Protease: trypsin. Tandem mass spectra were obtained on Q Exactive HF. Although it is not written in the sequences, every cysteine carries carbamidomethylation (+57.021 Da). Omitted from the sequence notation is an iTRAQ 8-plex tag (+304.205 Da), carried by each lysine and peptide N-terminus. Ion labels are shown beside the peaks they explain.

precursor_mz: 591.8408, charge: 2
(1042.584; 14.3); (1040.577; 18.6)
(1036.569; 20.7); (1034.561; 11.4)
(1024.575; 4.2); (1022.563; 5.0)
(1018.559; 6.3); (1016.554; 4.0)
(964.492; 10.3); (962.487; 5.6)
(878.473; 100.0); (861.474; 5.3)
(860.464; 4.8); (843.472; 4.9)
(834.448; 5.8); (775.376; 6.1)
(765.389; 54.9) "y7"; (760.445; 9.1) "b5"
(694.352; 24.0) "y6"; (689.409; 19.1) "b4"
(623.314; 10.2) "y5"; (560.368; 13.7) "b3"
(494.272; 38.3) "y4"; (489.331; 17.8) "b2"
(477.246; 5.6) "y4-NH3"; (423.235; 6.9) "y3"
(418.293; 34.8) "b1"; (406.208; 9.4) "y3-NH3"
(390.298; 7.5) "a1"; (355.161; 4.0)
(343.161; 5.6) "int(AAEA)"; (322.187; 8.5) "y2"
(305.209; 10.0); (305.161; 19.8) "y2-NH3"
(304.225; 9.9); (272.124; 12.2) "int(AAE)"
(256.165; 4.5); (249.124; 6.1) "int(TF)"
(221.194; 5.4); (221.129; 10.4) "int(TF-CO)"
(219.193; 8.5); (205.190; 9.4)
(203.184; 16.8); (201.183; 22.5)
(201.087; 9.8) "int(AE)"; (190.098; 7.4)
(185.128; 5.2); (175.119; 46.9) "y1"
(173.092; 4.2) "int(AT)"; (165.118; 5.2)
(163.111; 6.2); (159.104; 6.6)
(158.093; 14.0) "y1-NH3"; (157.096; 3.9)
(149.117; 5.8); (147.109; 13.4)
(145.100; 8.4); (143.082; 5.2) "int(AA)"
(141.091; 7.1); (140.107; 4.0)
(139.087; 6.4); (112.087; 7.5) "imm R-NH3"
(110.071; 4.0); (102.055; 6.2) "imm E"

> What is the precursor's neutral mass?
1181.667 Da, found by subtracting 1.00728 from the m/z and multiplying the difference by 2.

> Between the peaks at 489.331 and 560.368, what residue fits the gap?
They sit 71.037 apart, and that matches alanine (A) (residue mass 71.037).

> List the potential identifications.
LAAEATFR
Assignment confidence: very strong, 99%
Other possibilities: n/a

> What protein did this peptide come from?
Complement component C9 (C9, A0A452ENB6), residues 269 to 276; number of other genes with the same peptide: 2.

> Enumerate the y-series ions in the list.
y1, y2, y3, y4, y5, y6 and y7.

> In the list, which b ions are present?
b1, b2, b3, b4 and b5.

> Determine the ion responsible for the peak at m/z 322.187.
The ion observed at m/z 322.187 is y2. It represents the last 2 residues (FR), charge 1+.